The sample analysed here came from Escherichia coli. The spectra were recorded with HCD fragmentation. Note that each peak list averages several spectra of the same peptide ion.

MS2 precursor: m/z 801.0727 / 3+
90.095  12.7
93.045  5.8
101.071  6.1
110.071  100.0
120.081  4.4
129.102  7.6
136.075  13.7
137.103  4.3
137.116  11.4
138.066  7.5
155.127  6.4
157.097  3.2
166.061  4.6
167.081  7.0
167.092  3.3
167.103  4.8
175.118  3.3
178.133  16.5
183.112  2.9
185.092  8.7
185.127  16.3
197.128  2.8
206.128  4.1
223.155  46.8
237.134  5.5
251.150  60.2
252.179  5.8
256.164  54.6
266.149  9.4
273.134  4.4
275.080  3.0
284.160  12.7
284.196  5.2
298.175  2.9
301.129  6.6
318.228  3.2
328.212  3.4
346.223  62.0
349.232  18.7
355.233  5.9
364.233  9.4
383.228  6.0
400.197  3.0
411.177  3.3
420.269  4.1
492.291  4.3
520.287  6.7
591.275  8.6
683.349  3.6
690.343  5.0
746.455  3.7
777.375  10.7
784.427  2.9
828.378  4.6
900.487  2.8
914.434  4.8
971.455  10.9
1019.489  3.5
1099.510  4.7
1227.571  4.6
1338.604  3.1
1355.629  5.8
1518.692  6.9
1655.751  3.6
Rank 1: HLLPSVVHYQQQGHSVGYDAR(+10.01) (99%)
Calculated monoisotopic mass: 2400.1962 Da; Backbone bonds with an ion: 14 of 20; Source protein: Chaperone protein HscA (hscA, P0A6Z1); Protein's organism: Escherichia coli; Residues whose order the peaks leave open: H1-L2, P4-V7, G17-D19
Fragment matches:
  110.071 imm(H)
  346.223 b3-H2O
  251.150 b2
  256.164 y2
  223.155 a2
  185.127 y1
  136.075 imm(Y)
  284.160 int(PSV)
  971.455 y9
  777.375 y7
  266.149 int(PSV-H2O)
  364.233 b3
  185.092 int(PS)
  591.275 y5
  129.102 int(VG-CO)
  167.081 int(PS-H2O)
  1518.692 y13
  520.287 int(PSVVH)
  301.129 int(HY)
  101.071 imm(Q)
  383.228 int(PSVV)
  1355.629 y12
  237.134 int(VH)
  690.343 y6
  914.434 y8
  1099.510 y10
  1227.571 y11
  828.378 y14++
  273.134 int(HY-CO)
  746.455 b7
  1655.751 y14
  683.349 int(PSVVHY)
  1019.489 y18++
  157.097 int(VG)
  1338.604 y12-NH3
  400.197 int(VHY)
  298.175 int(LPS)